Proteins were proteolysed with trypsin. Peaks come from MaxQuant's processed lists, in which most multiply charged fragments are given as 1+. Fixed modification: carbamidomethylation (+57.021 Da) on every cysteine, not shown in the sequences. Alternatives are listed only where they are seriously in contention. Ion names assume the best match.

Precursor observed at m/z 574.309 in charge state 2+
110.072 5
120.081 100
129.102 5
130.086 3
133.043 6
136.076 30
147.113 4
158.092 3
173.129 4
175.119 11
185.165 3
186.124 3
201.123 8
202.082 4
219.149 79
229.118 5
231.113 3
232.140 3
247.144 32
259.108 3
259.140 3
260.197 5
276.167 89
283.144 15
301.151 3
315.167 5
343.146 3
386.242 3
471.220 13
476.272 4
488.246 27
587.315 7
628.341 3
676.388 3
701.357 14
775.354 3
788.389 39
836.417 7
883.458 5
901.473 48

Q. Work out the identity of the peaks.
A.
- 175.119: y1
- 276.167: y2
- 488.246: y4
- 587.315: y5
- 701.357: y6
- 788.389: y7
- 901.473: y8
- 247.144: b2
- 158.092: y1-17
- 259.140: y2-17
- 471.220: y4-17
- 883.458: y8-18
- 219.149: a2
- 173.129: LS-28 internal
- 201.123: LS internal
- 202.082: SN internal
- 301.151: SNV internal
- 315.167: LSN internal
- 120.081: Imm-F

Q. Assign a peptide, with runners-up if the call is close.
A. FVLSNVPDTR (prob. 99%)

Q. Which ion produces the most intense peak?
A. The ion Imm-F gives the peak at m/z 120.081; it corresponds to the immonium ion of phenylalanine.

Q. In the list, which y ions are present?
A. y1, y2, y4, y5, y6, y7 and y8.

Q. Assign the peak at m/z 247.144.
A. m/z 247.144 is b2: the first 2 residues (FV), charge 1+.

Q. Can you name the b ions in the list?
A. b2.